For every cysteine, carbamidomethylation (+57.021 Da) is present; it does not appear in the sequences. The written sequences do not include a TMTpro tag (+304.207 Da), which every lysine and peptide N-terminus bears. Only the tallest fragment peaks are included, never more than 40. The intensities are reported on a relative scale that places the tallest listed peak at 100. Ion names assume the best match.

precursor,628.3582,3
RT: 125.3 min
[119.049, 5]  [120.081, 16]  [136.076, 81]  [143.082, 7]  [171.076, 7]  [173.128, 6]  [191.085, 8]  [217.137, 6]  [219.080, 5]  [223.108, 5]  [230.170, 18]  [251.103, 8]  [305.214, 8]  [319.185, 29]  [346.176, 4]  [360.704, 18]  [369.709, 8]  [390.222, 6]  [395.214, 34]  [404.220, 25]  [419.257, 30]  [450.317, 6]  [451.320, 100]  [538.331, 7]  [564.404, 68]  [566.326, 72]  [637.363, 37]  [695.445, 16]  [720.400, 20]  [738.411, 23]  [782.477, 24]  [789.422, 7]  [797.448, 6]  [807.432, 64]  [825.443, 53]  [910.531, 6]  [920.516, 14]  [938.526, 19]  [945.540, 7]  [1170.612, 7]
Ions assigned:
mz,ion
451.320,y1 +K
564.404,y2 +I
695.445,y3 +M
782.477,y4 +S
945.540,y5 +Y
419.257,b1 +N
566.326,b2 +F
637.363,b3 +A
738.411,b4 +T
825.443,b5 +S
938.526,b6 +L
720.400,b4-H2O
807.432,b5-H2O
920.516,b6-H2O
1170.612,b8-H2O
538.331,a2
797.448,a5
910.531,a6
191.085,internal-SM-CO
219.080,internal-SM
223.108,internal-YS-CO
251.103,internal-YS
120.081,F immonium
136.076,Y immonium
305.214,intact tag
Rank 1: NFATSLYSMIK
Assignment confidence: confident
PTMs: only the fixed ones
Formula: C74[13C]14H141N15[15N]4O23S
Calculated monoisotopic mass: 1882.0520 Da
Share of listed intensity explained: 79%
Bond coverage: 10 of 10
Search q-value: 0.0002
Source protein: Annexin A5 (ANXA5, P08758)
Protein's organism: Homo sapiens
Residues the ladder does not order: none

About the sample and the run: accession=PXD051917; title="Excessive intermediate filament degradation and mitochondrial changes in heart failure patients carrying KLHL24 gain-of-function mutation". Sample: Homo sapiens. The proteins underwent trypsin digestion. The measurements used Orbitrap Exploris 480 as the mass spectrometer and HCD for fragmentation.